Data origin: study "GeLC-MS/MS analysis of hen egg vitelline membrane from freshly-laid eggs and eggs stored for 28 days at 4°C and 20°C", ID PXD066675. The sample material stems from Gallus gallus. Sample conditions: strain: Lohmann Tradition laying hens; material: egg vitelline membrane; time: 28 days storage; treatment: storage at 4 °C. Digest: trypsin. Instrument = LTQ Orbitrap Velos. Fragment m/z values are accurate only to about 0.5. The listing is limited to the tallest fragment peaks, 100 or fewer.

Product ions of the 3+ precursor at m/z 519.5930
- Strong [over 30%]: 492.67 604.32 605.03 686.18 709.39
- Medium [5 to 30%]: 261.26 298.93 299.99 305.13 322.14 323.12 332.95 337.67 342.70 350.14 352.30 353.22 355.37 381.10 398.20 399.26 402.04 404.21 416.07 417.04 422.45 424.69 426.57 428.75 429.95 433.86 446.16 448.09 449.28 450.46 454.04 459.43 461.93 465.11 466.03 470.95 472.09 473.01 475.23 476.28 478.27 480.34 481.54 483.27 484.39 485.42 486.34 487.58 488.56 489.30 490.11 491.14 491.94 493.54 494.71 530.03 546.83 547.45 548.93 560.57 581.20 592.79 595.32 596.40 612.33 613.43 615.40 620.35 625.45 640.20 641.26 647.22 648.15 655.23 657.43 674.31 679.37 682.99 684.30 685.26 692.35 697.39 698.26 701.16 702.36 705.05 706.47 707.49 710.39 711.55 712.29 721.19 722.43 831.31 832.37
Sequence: WYDVHFPTLHNK (99%)
Modifications: none
Theoretical neutral mass: 1555.7572 Da
Intensity explained: 26%
Bond coverage: 8 of 11
Protein match: VWFD domain-containing protein (MUC5ACL, A0A8V0ZTK4)
Protein positions: 1478-1489
Organism: Gallus gallus
Order taken from the database: V4-H5, T8-L9, N11-K12
Peak assignments: [(261.26, "y2"), (322.14, "a2"), (350.14, "b2"), (355.37, "y6(2+)"), (398.20, "y3"), (424.69, "b6(2+)"), (428.75, "y7(2+)"), (465.11, "b3"), (546.83, "y9(2+)"), (604.32, "y10(2+)"), (612.33, "y5"), (686.18, "y11(2+)"), (701.16, "b5"), (709.39, "y6")]